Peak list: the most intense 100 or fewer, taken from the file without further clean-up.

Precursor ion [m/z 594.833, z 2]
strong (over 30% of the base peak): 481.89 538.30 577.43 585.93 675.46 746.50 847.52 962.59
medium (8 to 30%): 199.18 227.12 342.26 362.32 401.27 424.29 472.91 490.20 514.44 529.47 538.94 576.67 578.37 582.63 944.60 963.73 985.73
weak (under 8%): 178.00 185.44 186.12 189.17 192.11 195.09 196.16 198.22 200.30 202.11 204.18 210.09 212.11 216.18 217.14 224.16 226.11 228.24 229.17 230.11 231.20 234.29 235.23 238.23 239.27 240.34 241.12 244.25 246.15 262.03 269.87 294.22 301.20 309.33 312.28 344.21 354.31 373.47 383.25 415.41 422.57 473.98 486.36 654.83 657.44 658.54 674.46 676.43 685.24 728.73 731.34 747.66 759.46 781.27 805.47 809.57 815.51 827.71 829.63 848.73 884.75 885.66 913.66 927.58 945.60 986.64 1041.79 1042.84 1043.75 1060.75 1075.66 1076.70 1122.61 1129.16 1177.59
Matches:
1) ILDTAGQKGTGK (confidence 99%)
Elemental formula: C50H89N15O18
Bond coverage: 8 of 11
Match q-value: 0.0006
Species: Staphylococcus aureus
Observed mass: 1187.651 Da
Residues the ladder does not order: G6-Q7, G9-T10, G11-K12
Matched peaks: a2+ 199.18, y2+ 204.18, b2+ 227.12, b3+ 342.26, y4-H2O+ 344.21, y4+ 362.32, y9++ 424.29, y10-H2O++ 472.91, y10++ 481.89, a5+ 486.36, y5+ 490.20, b5+ 514.44, y11-H2O++ 529.47, y11++ 538.30, precursor-H2O++ 585.93, y7-H2O+ 657.44, y7+ 675.46, y7+ 13C 676.43, y8+ 746.50, y8+ 13C 747.66, b8-H2O+ 809.57, y9+ 847.52, y10-H2O+ 944.60, y10+ 962.59, y10+ 13C 963.73, b10+ 985.73, b10+ 13C 986.64, y11+ 1075.66, y11+ 13C 1076.70

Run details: The material is from Staphylococcus aureus subsp. aureus str. Newman. Experimental condition: strain: Newman; material: cells; medium: chemically defined medium without methionine; treatment: methionine addition after methionine deprivation; dose: 10 mM methionine. Protein cleavage by trypsin. The fragment scans are low resolution (about ±0.5 m/z).